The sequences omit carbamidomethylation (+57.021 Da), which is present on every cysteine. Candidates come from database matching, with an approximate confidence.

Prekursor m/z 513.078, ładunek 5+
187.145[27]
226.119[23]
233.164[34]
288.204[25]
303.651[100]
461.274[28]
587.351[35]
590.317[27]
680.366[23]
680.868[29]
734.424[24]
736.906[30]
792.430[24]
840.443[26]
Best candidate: KLSDQEFLQLIDKYHLDSQLK (prob. 60%)
Neutral mass: 2560.354 Da
Explained peaks:
- 590.317: y5
- 840.443: y7
- 680.366: y11 2+
- 736.906: y12 2+
- 792.430: y13-NH3 2+
- 680.868: y11 2+ iso1

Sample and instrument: Sample from Streptococcus mutans serotype C. Recorded for this sample: material: cytoplasmic membrane; medium: Terleckyj defined medium; genotype: srtA deletion. The digestion used trypsin. Analysis was carried out on Q Exactive HF.